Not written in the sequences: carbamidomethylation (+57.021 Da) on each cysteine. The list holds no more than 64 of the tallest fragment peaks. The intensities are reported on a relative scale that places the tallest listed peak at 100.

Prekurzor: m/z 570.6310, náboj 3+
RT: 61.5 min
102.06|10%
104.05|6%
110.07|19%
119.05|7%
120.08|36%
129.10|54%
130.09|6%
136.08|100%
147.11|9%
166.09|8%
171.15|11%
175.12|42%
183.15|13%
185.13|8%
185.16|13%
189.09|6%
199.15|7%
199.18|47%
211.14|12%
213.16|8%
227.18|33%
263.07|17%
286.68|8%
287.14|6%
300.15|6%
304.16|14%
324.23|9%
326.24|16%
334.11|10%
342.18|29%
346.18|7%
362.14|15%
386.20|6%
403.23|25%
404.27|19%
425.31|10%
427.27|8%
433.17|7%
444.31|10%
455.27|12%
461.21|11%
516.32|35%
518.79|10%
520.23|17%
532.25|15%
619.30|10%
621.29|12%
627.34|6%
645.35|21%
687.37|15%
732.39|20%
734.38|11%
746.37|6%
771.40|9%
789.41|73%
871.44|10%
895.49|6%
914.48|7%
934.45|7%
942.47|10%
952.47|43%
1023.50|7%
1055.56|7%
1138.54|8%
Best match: IIVVM(ox)DAYGSELVER
Reliability: firm
Not ruled out: none found
Molecular formula: C75H124N18O25S
Monoisotopic mass: 1708.8706 Da
Error: +0.3 ppm
Protein's organism: Homo sapiens
Order taken from the database: none
Peaks accounted for:
m/z 175.12: y1
m/z 304.16: y2
m/z 403.23: y3
m/z 516.32: y4
m/z 645.35: y5
m/z 732.39: y6
m/z 789.41: y7
m/z 952.47: y8
m/z 1138.54: y10
m/z 227.18: b2
m/z 326.24: b3
m/z 425.31: b4
m/z 687.37: b6
m/z 287.14: y2-17
m/z 386.20: y3-17
m/z 627.34: y5-18
m/z 771.40: y7-18
m/z 199.18: a2
m/z 185.16: int IV-28
m/z 213.16: int IV
m/z 263.07: int M(ox)D
m/z 334.11: int M(ox)DA
m/z 346.18: int VVM(ox)
m/z 362.14: int VM(ox)D
m/z 433.17: int VM(ox)DA
m/z 461.21: int VVM(ox)D
m/z 102.06: immonium E
m/z 104.05: immonium M
m/z 136.08: immonium Y

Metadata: The specimen is from Homo sapiens. The sample: material: liver tissue; method: LC-MS/MS, Q Exactive HF. The proteins were cleaved with trypsin. Precursors were fragmented using HCD.